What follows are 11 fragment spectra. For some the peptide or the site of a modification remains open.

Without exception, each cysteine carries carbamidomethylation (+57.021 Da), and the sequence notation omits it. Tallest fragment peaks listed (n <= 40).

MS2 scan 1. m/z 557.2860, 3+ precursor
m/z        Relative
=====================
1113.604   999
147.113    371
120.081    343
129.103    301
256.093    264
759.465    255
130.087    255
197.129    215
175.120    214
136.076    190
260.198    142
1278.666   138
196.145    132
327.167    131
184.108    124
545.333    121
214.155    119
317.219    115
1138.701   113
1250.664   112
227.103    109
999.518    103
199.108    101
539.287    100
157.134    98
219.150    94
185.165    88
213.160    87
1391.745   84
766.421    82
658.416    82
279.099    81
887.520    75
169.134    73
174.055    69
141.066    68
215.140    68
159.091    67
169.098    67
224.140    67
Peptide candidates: {"VFFGNSGTEAVETALK": "60%", "other": "40%"}
Annotated peaks:
mz,ion
147.113,y(1)
260.198,y(2)
129.103,y(1)-H2O
130.087,y(1)-NH3
219.150,a(2)
120.081,F immonium

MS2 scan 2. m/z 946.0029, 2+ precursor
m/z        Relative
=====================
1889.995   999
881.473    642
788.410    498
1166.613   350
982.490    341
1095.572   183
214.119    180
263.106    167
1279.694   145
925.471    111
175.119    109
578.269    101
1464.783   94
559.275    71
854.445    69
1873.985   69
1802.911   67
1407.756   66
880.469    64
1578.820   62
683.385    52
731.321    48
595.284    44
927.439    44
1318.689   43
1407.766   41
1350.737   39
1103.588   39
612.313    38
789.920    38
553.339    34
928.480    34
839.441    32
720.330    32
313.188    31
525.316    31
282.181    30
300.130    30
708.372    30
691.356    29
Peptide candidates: {"VNVNGGAIALGHPIGMSGAR": "99%"}
Annotated peaks:
mz,ion
175.119,y(1)
578.269,y(6)
691.356,y(7)
788.410,y(8)
925.471,y(9)
982.490,y(10)
1095.572,y(11)
1166.613,y(12)
1279.694,y(13)
1350.737,y(14)
1407.756,y(15)
1464.783,y(16)
1578.820,y(17)
789.920,y(17)++
839.441,y(18)++
214.119,b(2)
313.188,b(3)
612.313,b(7)
1103.588,b(12)
595.284,b(7)-NH3
708.372,b(8)-NH3
300.130,NGGA internal

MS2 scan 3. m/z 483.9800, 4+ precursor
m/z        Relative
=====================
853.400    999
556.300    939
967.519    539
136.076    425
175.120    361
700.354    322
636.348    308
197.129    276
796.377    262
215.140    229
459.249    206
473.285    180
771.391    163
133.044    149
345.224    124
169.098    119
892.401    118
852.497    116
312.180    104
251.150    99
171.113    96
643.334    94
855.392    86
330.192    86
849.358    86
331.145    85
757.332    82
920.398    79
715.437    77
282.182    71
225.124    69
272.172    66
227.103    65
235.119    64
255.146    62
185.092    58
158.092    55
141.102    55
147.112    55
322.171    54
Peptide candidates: {"ELATGEHGFGYAGSPFHR": "90%"}
Annotated peaks:
mz,ion
175.120,y(1)
312.180,y(2)
459.249,y(3)
556.300,y(4)
643.334,y(5)
322.171,y(5)++
700.354,y(6)
771.391,y(7)
158.092,y(1)-NH3
225.124,b(2)-H2O
215.140,a(2)
185.092,SP internal
136.076,Y immonium

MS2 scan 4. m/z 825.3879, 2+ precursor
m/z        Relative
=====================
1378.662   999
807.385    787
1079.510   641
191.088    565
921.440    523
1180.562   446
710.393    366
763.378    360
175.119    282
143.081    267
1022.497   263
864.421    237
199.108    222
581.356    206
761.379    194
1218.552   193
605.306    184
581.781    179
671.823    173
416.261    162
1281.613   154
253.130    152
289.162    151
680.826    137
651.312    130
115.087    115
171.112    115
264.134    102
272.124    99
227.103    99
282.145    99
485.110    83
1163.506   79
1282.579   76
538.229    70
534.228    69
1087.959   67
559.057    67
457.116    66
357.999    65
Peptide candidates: {"AAEPTTGTGTGTGSATGGR": "99%"}
Annotated peaks:
mz,ion
175.119,y(1)
289.162,y(3)
605.306,y(7)
763.378,y(9)
864.421,y(10)
921.440,y(11)
1022.497,y(12)
1079.510,y(13)
1180.562,y(14)
1281.613,y(15)
1378.662,y(16)
143.081,b(2)
272.124,b(3)
1163.506,y(14)-NH3
581.781,y(14)-H2O++
680.826,y(16)-H2O++
115.087,a(2)
171.112,PT-CO internal
199.108,PT internal
227.103,EP internal

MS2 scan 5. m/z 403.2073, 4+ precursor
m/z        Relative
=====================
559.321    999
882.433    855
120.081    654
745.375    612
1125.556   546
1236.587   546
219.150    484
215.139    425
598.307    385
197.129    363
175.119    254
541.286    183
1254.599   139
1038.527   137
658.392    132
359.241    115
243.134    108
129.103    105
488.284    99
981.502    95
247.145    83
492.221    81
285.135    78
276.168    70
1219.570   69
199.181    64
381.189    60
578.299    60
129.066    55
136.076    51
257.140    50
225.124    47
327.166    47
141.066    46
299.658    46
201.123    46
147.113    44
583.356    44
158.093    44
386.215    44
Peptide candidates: {"ELLESGVHFGHQTR": "99%"}
Annotated peaks:
mz,ion
175.119,y(1)
276.168,y(2)
541.286,y(4)
598.307,y(5)
299.658,y(5)++
745.375,y(6)
882.433,y(7)
981.502,y(8)
1038.527,y(9)
1125.556,y(10)
1254.599,y(11)
243.134,b(2)
158.093,y(1)-NH3
386.215,y(3)-H2O
1236.587,y(11)-H2O
225.124,b(2)-H2O
215.139,a(2)
257.140,HF-CO internal
285.135,HF internal
381.189,SGVH internal
120.081,F immonium

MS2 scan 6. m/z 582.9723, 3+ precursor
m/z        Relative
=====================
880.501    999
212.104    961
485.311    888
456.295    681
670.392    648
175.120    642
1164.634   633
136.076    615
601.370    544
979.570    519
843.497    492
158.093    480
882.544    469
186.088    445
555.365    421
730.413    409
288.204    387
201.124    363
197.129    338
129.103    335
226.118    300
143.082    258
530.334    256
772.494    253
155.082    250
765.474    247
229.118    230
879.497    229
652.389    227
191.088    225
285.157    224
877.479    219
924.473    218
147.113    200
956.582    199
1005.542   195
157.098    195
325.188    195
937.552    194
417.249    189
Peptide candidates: {"AAVPSGASTGAFEAIELR": "99%"}
Annotated peaks:
mz,ion
175.120,y(1)
288.204,y(2)
417.249,y(3)
530.334,y(4)
601.370,y(5)
730.413,y(6)
877.479,y(7)
1005.542,y(9)
143.082,b(2)
158.093,y(1)-NH3

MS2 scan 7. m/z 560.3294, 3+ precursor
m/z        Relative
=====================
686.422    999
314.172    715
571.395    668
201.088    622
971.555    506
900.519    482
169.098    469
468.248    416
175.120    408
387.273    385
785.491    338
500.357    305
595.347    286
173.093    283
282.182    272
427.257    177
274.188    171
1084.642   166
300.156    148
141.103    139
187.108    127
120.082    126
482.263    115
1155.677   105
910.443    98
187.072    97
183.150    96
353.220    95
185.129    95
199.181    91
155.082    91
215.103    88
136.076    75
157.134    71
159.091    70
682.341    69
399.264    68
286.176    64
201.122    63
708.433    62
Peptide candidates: {"AELLPAIADVDAILVR": "99%"}
Annotated peaks:
mz,ion
175.120,y(1)
274.188,y(2)
387.273,y(3)
500.357,y(4)
571.395,y(5)
686.422,y(6)
785.491,y(7)
900.519,y(8)
971.555,y(9)
1084.642,y(10)
1155.677,y(11)
201.088,b(2)
314.172,b(3)
427.257,b(4)
595.347,b(6)
708.433,b(7)
173.093,a(2)
286.176,a(3)
399.264,a(4)
141.103,PA-CO internal
157.134,AI-CO internal
169.098,PA internal
185.129,AI internal
187.072,AD internal
187.108,DV-CO internal
215.103,DV internal
282.182,LPA internal
300.156,IAD internal
353.220,PAIA internal
468.248,PAIAD internal

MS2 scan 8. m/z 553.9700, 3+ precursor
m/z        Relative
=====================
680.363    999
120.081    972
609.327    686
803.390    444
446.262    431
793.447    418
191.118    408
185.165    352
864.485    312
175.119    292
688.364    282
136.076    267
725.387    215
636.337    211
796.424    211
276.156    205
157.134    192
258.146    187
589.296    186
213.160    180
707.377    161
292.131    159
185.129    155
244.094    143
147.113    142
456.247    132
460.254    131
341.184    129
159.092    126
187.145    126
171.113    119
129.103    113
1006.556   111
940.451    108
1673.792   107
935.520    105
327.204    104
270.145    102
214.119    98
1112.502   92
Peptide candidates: {"IVNEPTAAALAYGLEK": "99%"}
Annotated peaks:
mz,ion
147.113,y(1)
276.156,y(2)
446.262,y(4)
609.327,y(5)
680.363,y(6)
793.447,y(7)
864.485,y(8)
935.520,y(9)
1006.556,y(10)
213.160,b(2)
327.204,b(3)
456.247,b(4)
725.387,b(7)
796.424,b(8)
129.103,y(1)-H2O
258.146,y(2)-H2O
636.337,b(6)-H2O
707.377,b(7)-H2O
185.165,a(2)
157.134,AL-CO internal
171.113,GL internal
185.129,AL internal
214.119,VN internal
244.094,NE internal
270.145,PTA internal
292.131,AYG internal
341.184,PTAA internal
136.076,Y immonium

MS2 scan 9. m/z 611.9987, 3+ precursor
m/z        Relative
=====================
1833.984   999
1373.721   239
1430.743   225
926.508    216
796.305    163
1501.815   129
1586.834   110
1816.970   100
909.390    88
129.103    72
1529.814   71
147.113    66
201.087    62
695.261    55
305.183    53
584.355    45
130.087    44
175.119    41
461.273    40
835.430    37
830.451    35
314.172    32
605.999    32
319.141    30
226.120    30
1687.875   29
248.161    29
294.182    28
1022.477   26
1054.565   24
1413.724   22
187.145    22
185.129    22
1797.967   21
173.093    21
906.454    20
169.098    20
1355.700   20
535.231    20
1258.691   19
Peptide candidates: {"RYERPLLASATDGVGTK": "99%"}
Annotated peaks:
mz,ion
147.113,y(1)
248.161,y(2)
305.183,y(3)
461.273,y(5)
906.454,y(10)
1258.691,b(11)
1373.721,b(12)
1430.743,b(13)
1529.814,b(14)
1586.834,b(15)
1687.875,b(16)
129.103,y(1)-H2O
130.087,y(1)-NH3
1355.700,b(12)-H2O
1413.724,b(13)-NH3
1501.815,a(14)
605.999,p-H2O+++
1833.984,p

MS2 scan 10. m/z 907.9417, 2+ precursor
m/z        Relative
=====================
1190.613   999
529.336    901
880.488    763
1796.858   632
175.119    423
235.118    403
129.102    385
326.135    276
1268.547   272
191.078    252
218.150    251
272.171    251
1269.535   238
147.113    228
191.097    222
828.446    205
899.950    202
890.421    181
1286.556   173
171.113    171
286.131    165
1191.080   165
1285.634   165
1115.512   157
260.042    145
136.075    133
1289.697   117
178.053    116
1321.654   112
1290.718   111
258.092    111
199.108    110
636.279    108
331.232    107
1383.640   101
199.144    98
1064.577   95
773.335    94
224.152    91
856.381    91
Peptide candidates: {"HPCVGDLTYGADPTLAK": "90%"}
Annotated peaks:
mz,ion
147.113,y(1)
218.150,y(2)
331.232,y(3)
529.336,y(5)
1321.654,y(13)
235.118,b(2)
1286.556,b(12)
129.102,y(1)-H2O
1268.547,b(12)-H2O
136.075,Y immonium

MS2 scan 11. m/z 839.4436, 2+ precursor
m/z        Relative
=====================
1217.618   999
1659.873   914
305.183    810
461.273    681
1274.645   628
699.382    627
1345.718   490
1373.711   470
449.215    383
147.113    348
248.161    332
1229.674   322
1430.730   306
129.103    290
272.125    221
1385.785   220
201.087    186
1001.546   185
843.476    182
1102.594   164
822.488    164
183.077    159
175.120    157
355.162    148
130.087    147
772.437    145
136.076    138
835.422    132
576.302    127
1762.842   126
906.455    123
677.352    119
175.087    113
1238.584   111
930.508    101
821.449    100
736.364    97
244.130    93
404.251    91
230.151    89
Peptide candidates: {"YERPLLASATDGVGTK": "99%"}
Annotated peaks:
mz,ion
147.113,y(1)
248.161,y(2)
305.183,y(3)
404.251,y(4)
461.273,y(5)
576.302,y(6)
677.352,y(7)
835.422,y(9)
906.455,y(10)
1229.674,y(13)
1385.785,y(14)
449.215,b(3)
772.437,b(6)
843.476,b(7)
930.508,b(8)
1001.546,b(9)
1102.594,b(10)
1217.618,b(11)
1274.645,b(12)
1373.711,b(13)
1430.730,b(14)
129.103,y(1)-H2O
130.087,y(1)-NH3
230.151,y(2)-H2O
1345.718,a(13)
272.125,DGV internal
136.076,Y immonium

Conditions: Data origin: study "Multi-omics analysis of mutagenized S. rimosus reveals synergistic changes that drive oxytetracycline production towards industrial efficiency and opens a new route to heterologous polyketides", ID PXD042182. Sample source (organism): Streptomyces rimosus subsp. rimosus. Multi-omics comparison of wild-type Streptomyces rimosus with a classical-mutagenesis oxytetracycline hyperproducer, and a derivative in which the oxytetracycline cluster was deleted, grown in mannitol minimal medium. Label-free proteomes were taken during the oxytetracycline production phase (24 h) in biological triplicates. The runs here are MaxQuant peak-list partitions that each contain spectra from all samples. Protease: trypsin. Spectra from Q Exactive HF. The software merged each recognised isotope cluster into one peak at charge 1.